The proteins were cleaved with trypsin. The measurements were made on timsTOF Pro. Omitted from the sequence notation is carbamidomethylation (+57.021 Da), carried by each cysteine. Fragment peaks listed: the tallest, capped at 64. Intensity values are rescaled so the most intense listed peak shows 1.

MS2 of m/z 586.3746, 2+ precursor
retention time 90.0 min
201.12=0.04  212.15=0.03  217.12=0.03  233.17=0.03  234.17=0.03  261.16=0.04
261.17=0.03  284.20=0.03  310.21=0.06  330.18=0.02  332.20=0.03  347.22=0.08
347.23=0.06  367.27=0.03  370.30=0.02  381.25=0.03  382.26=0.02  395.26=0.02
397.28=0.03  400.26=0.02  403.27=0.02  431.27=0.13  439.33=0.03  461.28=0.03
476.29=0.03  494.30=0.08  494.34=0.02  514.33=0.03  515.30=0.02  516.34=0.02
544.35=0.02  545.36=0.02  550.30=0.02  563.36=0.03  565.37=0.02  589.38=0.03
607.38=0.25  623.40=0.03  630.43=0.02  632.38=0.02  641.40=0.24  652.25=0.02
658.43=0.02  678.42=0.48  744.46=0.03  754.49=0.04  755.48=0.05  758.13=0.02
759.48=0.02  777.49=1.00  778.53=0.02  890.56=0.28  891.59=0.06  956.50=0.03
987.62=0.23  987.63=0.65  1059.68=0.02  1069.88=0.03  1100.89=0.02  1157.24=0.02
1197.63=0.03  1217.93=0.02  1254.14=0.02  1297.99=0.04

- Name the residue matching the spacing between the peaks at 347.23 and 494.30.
  Between the peaks lies a gap of 147.07, matching phenylalanine (F), for which the residue mass is 147.07.

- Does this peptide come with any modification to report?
  No modifications to list.

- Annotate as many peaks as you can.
  y3 +LSK = 347.23, y4 +F = 494.30, y5 +L = 607.38, y6 +A = 678.42, y7 +V = 777.49, y8 +I = 890.56, y9 +P = 987.62, b4 = 395.26, b5 +V = 494.34, b6 +A = 565.37, y2-NH3 = 217.12, y4-H2O = 476.29, y5-H2O = 589.38, y7-H2O = 759.48, a4 = 367.27, internal LF = 261.16, internal IVA = 284.20, internal PIV = 310.21, internal ALF = 332.20, internal APIV = 381.25, internal PIVALF = 641.40

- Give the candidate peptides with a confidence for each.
    LAPIVALFLSK (99%)

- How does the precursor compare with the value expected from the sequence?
  Theoretical m/z = 586.3761, thus error = -2.5 ppm.